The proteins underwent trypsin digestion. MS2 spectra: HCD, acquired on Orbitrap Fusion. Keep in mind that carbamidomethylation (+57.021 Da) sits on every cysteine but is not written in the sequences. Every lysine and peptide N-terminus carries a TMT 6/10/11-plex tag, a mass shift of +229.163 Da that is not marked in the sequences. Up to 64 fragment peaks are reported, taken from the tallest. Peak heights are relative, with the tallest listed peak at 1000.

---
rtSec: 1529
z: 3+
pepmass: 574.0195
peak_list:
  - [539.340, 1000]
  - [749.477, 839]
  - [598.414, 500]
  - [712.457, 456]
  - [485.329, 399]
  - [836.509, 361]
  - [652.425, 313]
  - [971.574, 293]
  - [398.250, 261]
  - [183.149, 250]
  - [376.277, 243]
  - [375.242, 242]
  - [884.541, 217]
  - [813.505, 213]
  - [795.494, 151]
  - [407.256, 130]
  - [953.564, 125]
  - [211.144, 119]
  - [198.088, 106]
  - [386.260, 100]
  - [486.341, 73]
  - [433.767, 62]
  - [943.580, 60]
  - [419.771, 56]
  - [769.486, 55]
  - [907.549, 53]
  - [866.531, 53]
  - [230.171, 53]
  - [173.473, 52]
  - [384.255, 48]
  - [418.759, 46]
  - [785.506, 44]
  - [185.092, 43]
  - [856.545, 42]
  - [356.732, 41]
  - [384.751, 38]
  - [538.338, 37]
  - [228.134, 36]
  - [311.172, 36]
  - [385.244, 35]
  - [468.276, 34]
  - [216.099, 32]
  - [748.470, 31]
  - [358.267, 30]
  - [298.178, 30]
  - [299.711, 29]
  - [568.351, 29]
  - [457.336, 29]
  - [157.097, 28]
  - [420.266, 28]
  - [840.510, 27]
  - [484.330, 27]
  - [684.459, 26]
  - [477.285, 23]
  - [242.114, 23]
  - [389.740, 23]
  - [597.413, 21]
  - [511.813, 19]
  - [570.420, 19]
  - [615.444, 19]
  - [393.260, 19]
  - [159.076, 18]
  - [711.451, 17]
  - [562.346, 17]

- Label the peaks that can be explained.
  539.34 (y2+), 749.48 (y4+), 598.41 (b4+), 712.46 (b5+), 485.33 (b3+), 836.51 (y5+), 652.43 (y3+), 971.57 (b8+), 183.15 (int PI-CO), 376.28 (y1+), 375.24 (y4++), 884.54 (b7+), 813.51 (b6+), 795.49 (b6-H2O+), 953.56 (b8-H2O+), 211.14 (int PI), 198.09 (int NT-H2O), 386.26 (b2+), 943.58 (a8+), 907.55 (y6+), 866.53 (b7-H2O+), 230.17 (cleaved tag), 418.76 (y5++), 785.51 (a6+), 185.09 (int SP), 856.55 (a7+), 228.13 (int LN), 216.10 (int NT), 358.27 (a2+), 298.18 (int SPI), 457.34 (a3+), 157.10 (int SP-CO), 684.46 (a5+), 570.42 (a4+), 159.08 (int AS)

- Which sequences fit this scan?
  1. GVVLNTASPIYK (prob. 99%)

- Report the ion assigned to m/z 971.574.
  It is b8+ at m/z 971.574: the first 8 residues (GVVLNTAS), charge 1+.